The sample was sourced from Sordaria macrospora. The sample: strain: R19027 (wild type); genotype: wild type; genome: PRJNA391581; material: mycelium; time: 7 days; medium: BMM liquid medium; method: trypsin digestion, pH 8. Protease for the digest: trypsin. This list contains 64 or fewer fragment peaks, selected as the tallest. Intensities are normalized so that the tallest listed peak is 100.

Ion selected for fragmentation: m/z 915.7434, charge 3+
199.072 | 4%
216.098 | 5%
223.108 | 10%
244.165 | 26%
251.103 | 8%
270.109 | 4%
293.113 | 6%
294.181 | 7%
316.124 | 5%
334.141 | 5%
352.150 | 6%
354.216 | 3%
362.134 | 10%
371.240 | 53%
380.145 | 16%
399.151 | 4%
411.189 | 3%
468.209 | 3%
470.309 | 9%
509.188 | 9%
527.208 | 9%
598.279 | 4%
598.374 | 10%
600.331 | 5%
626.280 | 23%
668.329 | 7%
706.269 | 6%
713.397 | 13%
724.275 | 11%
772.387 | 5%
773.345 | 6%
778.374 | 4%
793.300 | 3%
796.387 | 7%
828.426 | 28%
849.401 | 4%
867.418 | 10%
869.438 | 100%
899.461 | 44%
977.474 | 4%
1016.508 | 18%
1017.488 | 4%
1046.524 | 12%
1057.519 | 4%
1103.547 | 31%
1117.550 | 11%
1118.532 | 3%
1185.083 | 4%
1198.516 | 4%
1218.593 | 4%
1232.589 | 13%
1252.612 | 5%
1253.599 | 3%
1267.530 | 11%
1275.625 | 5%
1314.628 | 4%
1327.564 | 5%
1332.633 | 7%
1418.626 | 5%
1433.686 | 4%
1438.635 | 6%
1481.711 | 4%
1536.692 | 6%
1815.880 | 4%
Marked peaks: internal-EGF = 334.141 | y3-NH3 = 354.216 | y3 = 371.240 | internal-PPSE = 411.189 | b5 = 468.209 | y4 = 470.309 | y5 = 598.374 | b7 = 668.329 | y6 = 713.397 | b9-H2O = 778.374 | b9 = 796.387 | y7 = 828.426 | b10-H2O = 849.401 | b10 = 867.418 | y8 = 899.461 | y9 = 1046.524 | y10 = 1103.547 | b13 = 1198.516 | y11 = 1232.589 | b14 = 1327.564
First choice: GPPSESLGAASEDEGEEGFADDQVPVR (high, 99%)
Modified residues: none
Formula: C114H173N31O48
Precursor mass error: +1.3 ppm
Explained intensity: 40%
Cleavages seen: 15 of 26
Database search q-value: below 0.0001
Observed mass: 2744.208 Da
Stretches of unproven order: G1-E5, S6-L7, G8-A9, S11-D13, G15-E16, P25-R27